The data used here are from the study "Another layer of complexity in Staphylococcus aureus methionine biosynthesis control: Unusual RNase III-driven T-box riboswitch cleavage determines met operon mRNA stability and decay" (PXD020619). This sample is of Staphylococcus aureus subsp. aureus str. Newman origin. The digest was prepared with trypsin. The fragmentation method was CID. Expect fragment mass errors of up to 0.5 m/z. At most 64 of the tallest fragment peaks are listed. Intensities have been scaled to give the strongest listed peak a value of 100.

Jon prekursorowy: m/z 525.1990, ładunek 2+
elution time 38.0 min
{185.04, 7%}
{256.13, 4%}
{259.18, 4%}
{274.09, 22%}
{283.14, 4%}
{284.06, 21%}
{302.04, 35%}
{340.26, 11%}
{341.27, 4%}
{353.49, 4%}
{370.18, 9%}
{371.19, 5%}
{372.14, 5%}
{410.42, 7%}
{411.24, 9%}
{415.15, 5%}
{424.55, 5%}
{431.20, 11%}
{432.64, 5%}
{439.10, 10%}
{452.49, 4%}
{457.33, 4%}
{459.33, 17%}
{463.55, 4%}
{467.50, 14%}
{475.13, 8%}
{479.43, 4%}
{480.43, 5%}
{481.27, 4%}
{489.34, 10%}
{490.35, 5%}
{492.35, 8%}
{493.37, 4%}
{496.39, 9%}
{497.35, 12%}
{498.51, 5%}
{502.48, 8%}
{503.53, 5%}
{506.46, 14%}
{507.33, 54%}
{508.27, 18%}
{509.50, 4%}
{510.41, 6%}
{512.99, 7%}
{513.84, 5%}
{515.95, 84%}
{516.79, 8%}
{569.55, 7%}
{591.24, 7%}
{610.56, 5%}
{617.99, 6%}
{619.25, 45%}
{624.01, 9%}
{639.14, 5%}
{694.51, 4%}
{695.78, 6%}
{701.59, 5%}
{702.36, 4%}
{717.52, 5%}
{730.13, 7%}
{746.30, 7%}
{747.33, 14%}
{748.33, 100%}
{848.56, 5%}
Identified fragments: 372.14: y3 +C[+57.0215]GK[+8.0142]; 459.33: y4 +S; 619.25: y5 +C[+57.0215]; 748.33: y6 +E; 302.04: b2 +DW; 431.20: b3 +E; 591.24: b4 +C[+57.0215]; 284.06: b2-H2O; 274.09: a2; 515.95: precursor-H2O²⁺
Putative peptide: DWEC[+57.0215]SC[+57.0215]GK[+8.0142]
Probability correct: 99%
Mods: carbamidomethylation on C4, carbamidomethylation on C6 and a heavy SILAC label on K8
Calculated monoisotopic mass: 1048.3834 Da
Precursor error: +0.1 ppm
Backbone bonds with an ion: 4 of 7
Measured neutral mass: 1048.383 Da